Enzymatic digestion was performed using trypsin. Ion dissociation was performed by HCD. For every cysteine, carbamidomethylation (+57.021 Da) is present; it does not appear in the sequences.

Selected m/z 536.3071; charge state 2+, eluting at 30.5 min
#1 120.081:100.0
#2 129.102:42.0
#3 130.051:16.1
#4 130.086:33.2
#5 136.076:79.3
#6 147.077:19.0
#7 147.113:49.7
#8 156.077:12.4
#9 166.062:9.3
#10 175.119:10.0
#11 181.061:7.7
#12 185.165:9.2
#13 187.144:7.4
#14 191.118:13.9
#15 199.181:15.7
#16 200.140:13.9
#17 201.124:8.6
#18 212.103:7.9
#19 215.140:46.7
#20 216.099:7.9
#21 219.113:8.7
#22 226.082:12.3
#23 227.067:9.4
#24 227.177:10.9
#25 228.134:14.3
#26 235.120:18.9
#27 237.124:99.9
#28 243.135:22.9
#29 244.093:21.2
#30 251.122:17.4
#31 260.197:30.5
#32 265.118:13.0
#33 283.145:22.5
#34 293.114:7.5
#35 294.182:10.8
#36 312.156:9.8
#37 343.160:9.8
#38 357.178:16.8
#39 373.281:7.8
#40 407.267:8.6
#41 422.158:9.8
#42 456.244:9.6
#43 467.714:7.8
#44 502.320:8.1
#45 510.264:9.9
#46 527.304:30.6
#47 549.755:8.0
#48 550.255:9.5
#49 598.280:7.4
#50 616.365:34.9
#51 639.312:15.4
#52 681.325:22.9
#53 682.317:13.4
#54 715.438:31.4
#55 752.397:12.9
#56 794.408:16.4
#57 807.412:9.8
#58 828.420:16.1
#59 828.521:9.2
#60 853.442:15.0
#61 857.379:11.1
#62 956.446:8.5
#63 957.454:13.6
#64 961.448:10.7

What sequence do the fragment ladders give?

For the precursor at m/z 536.3071 in charge state 2+, the neutral mass is 1070.600 Da.

The y-ion series, read from the C-terminus, with a start of 19.018 (water plus a proton):
y1 147.113: +128.095 = K
y2 260.197: +113.084 = L/I
y3 373.281: +113.084 = L/I
y4 502.320: +129.039 = E
y5 616.365: +114.045 = N
y6 715.438: +99.073 = V
y7 828.521: +113.083 = L/I
Interval from the last y ion to the full peptide (MH+): 243.09 = possibly D + Q, or E + N, or G + W (order not shown)

b fragments, read from the N-terminus, starting with one proton (1.007):
b2 244.093: +243.086 = possibly D + Q, or E + N, or G + W (order not shown)
b3 357.178: +113.085 = L/I
b4 456.244: +99.066 = V

That gives [243.086 Da]LVNELLK; these steps do not settle the rest. Read L as L or I.

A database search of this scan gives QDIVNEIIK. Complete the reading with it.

Gap 243.086 -> QD (243.086)
Its calculated mass is 1070.597 Da, and the precursor gives 1070.600.

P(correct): 99%
Identified fragments: 129.10 -> y1-H2O; 130.09 -> y1-NH3; 147.11 -> y1; 216.10 -> a2; 226.08 -> b2-H2O; 227.07 -> b2-NH3; 244.09 -> b2; 260.20 -> y2; 343.16 -> int VNE; 357.18 -> b3; 373.28 -> y3; 456.24 -> b4; 502.32 -> y4; 527.30 -> precursor-H2O++; 616.37 -> y5; 681.33 -> b6-H2O; 715.44 -> y6; 794.41 -> b7-H2O; 828.52 -> y7